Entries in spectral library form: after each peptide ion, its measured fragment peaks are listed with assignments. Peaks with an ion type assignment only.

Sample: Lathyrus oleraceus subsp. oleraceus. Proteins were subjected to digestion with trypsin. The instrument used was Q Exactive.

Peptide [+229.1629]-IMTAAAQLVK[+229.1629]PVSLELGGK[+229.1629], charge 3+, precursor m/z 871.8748
200.103   2 "int. AQ"
230.170   100 "cleaved tag"
284.160   2 "int. PVS"
315.259   18 "a1"
343.254   24 "b1"
376.276   8 "y1"
433.297   9 "y2"
446.301   2 "a2"
457.333   3 "int. VK[+229.1629]"
474.295   16 "b2"
490.319   20 "y3"
526.288   3 "int. PVSLE"
547.347   3 "a3"
557.335   3 "b3-H2O"
575.343   14 "b3"
603.402   17 "y4"
618.385   3 "a4"
628.369   3 "b4-H2O"
646.379   18 "b4"
717.416   26 "b5"
732.445   9 "y5"
788.453   23 "b6"
845.530   6 "y6"
888.517   4 "a7"
916.512   28 "b7"
932.562   15 "y7"
1029.596   16 "b8"
1654.041   4 "a12"
1682.044   6 "b12"
1698.087   4 "y12"
1769.073   3 "b13"
2011.188   4 "b15"
2140.295   2 "y17"
2271.361   4 "y18"
2613.596   21 "parent"
Confidence in the match: high